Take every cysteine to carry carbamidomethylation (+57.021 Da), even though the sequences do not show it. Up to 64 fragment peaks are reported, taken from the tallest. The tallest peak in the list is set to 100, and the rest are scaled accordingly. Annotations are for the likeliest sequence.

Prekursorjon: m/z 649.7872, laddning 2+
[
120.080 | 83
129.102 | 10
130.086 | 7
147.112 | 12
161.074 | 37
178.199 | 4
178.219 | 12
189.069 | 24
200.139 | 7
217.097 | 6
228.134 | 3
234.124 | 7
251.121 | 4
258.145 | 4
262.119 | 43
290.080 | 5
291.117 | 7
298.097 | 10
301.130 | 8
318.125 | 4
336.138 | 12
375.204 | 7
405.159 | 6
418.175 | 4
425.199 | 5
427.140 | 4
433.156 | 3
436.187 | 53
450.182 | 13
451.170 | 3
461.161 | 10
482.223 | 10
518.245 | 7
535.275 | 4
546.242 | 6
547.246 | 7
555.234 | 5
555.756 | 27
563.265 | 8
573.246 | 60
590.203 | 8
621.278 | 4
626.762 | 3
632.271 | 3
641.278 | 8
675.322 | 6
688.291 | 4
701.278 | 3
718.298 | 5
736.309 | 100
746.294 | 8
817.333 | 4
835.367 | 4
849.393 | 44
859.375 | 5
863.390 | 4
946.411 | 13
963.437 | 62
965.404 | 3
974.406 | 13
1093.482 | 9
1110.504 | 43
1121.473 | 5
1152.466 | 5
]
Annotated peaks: {"736.309": "y5", "120.080": "immonium F", "963.437": "y7", "573.246": "y4", "436.187": "y3", "849.393": "y6", "1110.504": "y8", "262.119": "int. FN", "161.074": "a2", "555.756": "y8++", "189.069": "b2", "450.182": "b4", "946.411": "y7-NH3", "336.138": "b3", "147.112": "y1", "482.223": "y7++", "298.097": "int. HC", "129.102": "y1-H2O", "461.161": "int. YHC", "1093.482": "y8-NH3", "563.265": "b5", "590.203": "int. YHCE", "301.130": "int. YH", "641.278": "precursor-NH3++", "200.139": "int. NI-CO", "234.124": "int. FN-CO", "547.246": "y8-NH3++", "375.204": "int. FNI", "130.086": "y1-NH3", "546.242": "b5-NH3", "555.234": "y4-H2O", "718.298": "y5-H2O", "290.080": "int. CE", "425.199": "y6++", "1152.466": "b9", "621.278": "y9++", "863.390": "b7", "427.140": "int. HCE", "258.145": "y2-H2O", "318.125": "b3-H2O", "418.175": "y3-H2O", "228.134": "int. NI", "433.156": "b4-NH3"}
Candidate peptides:
  GMFNIYHCEK (0.99)
Formula: C57H83N15O16S2
Calculated mass: 1297.5584 Da
Mass error: +1.1 ppm
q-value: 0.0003
Cleavage: one end was not made by the enzyme
Order not shown by the fragments: C8-E9

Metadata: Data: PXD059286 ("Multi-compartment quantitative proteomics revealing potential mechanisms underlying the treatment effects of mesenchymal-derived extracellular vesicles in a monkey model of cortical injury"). The sample material stems from Macaca mulatta. The protein sample was treated with trypsin for digestion. Fragmentation: HCD; instrument: Orbitrap Fusion Lumos.